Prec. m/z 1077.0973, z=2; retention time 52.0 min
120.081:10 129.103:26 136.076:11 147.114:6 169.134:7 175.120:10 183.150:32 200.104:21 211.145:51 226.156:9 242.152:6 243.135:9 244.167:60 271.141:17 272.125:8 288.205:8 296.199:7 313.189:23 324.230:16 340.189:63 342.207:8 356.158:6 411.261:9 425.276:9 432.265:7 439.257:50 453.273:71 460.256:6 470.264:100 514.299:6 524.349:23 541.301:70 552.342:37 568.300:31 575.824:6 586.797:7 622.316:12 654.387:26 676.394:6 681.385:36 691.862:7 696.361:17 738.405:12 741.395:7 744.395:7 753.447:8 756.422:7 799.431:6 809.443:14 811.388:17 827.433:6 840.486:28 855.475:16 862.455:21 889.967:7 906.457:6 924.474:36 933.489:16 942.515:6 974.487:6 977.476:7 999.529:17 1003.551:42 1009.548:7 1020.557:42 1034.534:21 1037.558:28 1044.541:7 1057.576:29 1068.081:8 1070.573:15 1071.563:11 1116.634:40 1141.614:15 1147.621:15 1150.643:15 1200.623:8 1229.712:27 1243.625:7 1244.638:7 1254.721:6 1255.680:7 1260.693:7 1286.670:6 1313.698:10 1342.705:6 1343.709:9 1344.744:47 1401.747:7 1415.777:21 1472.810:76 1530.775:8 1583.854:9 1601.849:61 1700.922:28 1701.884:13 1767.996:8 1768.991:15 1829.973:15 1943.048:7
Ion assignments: 470.264 y4, 1472.810 y14, 453.273 b4, 541.301 y5, 340.189 int(PLE), 1601.849 y15, 244.167 y2, 211.145 b2, 439.257 int(PLEV), 1344.744 y12, 1020.557 y19++, 1003.551 y9, 1116.634 y10, 552.342 b5, 924.474 b9, 681.385 b6, 183.150 a2, 568.300 int(PLEVE), 840.486 y8, 1037.558 b10, 1700.922 y16, 1229.712 y11, 654.387 y6, 129.103 y1-H2O, 524.349 a5, 1415.777 y13, 324.230 b3, 1150.643 b11, 1829.973 y17, 809.443 b8, 738.405 b7, 136.076 imm(Y), 1313.698 b12, 425.276 a4, 1583.854 y15-H2O, 226.156 y2-H2O, 243.135 int(LE), 1068.081 parent-H2O++, 753.447 y7, 1943.048 y18, 906.457 b9-H2O, 147.114 y1
Putative IDs:
1. IPLEVEGADILYSVIAPEPK, probability 99%
Modified residues: none | Elemental formula: C100H161N21O31 | Monoisotopic mass: 2152.1667 Da | Mass error: +6.2 ppm | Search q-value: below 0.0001 | Neutral mass: 2152.180 Da | Order not fixed by the main ion series: P17-E18

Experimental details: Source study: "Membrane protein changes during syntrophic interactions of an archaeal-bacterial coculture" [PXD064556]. Species in the dataset: Nitratidesulfovibrio vulgaris str. Hildenborough and Methanococcus maripaludis S2. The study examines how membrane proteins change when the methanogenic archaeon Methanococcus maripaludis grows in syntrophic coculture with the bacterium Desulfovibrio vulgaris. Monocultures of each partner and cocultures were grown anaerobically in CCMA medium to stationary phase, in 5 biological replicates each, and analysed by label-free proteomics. The peptides come from proteins digested with trypsin. The instrument was Orbitrap Exploris 480, and the fragmentation method was HCD.